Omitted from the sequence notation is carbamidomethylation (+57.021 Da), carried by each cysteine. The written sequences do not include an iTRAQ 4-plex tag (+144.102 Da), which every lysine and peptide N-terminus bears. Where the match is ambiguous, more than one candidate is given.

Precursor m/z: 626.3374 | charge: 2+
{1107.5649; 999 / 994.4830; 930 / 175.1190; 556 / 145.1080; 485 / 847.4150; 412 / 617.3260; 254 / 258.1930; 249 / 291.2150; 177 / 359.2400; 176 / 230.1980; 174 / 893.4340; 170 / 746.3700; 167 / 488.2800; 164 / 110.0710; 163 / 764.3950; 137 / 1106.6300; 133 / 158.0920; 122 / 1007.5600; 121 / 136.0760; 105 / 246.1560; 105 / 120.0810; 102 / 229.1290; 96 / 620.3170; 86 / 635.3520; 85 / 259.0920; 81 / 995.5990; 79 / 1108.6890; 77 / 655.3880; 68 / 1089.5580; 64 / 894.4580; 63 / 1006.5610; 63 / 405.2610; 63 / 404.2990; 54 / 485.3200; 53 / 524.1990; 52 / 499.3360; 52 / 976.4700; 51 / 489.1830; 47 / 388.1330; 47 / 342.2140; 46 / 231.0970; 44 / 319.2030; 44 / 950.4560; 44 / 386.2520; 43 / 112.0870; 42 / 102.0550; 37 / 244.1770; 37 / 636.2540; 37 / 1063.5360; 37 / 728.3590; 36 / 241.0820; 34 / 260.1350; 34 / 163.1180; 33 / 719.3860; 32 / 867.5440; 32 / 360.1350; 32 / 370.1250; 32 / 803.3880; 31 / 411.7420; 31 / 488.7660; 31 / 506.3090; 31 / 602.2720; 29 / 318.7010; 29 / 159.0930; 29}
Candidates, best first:
1. LFTEEELAR (0.99)
Formula: C53[13C]3H90N13[15N]O18 | Theoretical neutral mass: 1250.6629 Da | Precursor error: -2.1 ppm | Share of listed intensity explained: 62% | Taxon: Mus musculus | Precursor neutral mass: 1250.660 Da
What each peak is: 102.0550 imm. E; 112.0870 imm. R-NH3; 120.0810 imm. F; 145.1080 cleaved tag; 158.0920 y1-NH3; 175.1190 y1; 229.1290 y2-NH3; 230.1980 a1; 231.0970 internal TE; 241.0820 internal EE-H2O; 246.1560 y2; 258.1930 b1; 259.0920 internal EE; 342.2140 y3-NH3; 359.2400 y3; 370.1250 internal EEE-H2O; 388.1330 internal EEE; 405.2610 b2; 488.2800 y4; 489.1830 internal TEEE; 506.3090 b3; 617.3260 y5; 635.3520 b4; 728.3590 y6-H2O; 746.3700 y6; 764.3950 b5; 847.4150 y7; 893.4340 b6; 976.4700 y8-H2O; 994.4830 y8

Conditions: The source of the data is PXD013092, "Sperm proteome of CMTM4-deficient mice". The specimen is from Mus musculus. Experimental condition: material: sperm; itraq mix: Cmtm4 knockout and wild type. Digestion protease: trypsin. What were the spectra measured on? Q Exactive.